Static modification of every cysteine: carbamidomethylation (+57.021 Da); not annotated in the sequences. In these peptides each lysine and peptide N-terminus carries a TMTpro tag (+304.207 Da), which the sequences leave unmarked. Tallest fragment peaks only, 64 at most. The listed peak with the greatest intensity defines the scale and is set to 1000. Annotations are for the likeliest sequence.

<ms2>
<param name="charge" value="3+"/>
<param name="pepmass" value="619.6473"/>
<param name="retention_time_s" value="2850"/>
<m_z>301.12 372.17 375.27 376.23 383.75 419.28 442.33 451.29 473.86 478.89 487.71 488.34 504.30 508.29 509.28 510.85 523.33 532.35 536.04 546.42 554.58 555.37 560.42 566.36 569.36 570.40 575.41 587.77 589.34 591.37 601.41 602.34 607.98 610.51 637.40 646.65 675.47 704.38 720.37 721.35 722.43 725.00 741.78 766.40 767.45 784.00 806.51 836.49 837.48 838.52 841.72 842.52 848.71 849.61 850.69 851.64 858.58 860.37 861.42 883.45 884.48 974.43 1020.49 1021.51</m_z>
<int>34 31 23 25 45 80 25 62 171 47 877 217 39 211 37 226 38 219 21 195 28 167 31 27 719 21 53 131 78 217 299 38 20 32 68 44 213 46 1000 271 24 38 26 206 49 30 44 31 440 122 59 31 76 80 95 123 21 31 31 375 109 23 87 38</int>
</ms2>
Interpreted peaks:
mz,ion
376.23,b1
419.28,b5 2+
442.33,y7 2+
487.71,b6 2+
508.29,y4
509.28,y4 iso1
510.85,y8 2+
523.33,b2
546.42,y9 2+
569.36,b7 2+
637.40,b3
675.47,b9 2+
720.37,y6
721.35,y6 iso1
725.00,b10 2+
766.40,b4
767.45,b4 iso1
806.51,b11 2+
837.48,b5
838.52,b5 iso1
883.45,y7
884.48,y7 iso1
974.43,b6
1020.49,y8
1021.51,y8 iso1
Assignment: AFNEAHYPDVYAR
Confidence in the match: confident
Alternatives: none
Precursor mass error: +1.2 ppm
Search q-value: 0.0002
Source protein: Visual system homeobox 2 (VSX2, P58304)
Protein positions: 166-178
Protein's organism: Homo sapiens
Neutral mass: 1855.920 Da
Order taken from the database: P8-D9, A12-R13

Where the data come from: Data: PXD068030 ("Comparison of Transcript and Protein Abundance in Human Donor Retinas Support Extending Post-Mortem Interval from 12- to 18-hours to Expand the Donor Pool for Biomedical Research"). The origin of the sample is Homo sapiens. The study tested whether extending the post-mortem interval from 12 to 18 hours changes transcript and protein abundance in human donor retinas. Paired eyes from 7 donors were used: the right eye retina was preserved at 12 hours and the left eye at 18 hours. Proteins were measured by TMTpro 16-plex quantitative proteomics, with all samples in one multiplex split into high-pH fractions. The sample: material: retina (macular punch inferior to fovea); mixed in multiplex: post-mortem interval 12 h and 18 h, 7 donors; fraction: high pH fraction 21% acetonitrile. Protease used: trypsin. Mass spectrometer: Orbitrap Eclipse. Fragmentation method: CID. Fragment masses are of low resolution, good to about 0.5 m/z.